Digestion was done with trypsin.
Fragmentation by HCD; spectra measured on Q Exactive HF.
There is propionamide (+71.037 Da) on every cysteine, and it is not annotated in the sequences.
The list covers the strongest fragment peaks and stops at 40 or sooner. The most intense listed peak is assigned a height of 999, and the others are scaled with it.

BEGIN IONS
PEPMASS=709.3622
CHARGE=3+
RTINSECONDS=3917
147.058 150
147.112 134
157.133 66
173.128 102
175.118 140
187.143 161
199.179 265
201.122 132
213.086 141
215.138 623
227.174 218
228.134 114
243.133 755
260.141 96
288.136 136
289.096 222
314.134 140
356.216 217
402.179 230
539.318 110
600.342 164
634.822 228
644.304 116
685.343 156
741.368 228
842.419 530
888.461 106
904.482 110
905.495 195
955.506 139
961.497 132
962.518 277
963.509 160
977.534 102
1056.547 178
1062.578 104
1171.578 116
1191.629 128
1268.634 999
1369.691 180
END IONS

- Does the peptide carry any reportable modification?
  No, none.

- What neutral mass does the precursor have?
  2125.065 Da; that is (m/z − 1.00728) times 3.

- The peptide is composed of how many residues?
  Its length is 18 residues.

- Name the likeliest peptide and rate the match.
  LEICNLTPDTLTSDTYKK 0.99

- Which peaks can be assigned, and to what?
  147.11 y1 | 213.09 int PD | 215.14 a2 | 228.13 int NL | 243.13 b2 | 260.14 int IC-CO | 288.14 int IC | 289.10 int CN | 314.13 int TPD | 356.22 b3 | 402.18 int ICN | 539.32 y4 | 634.82 y11²⁺ | 644.30 b5 | 685.34 y12²⁺ | 741.37 y6 | 842.42 y7 | 955.51 b8 | 1056.55 y9 | 1171.58 b10 | 1268.63 y11 | 1369.69 y12

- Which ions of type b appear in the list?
  b2, b3, b5, b8 and b10.

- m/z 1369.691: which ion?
  Ion: y12. m/z: 1369.691. Corresponds to the last 12 residues (TPDTLTSDTYKK), charge 1+.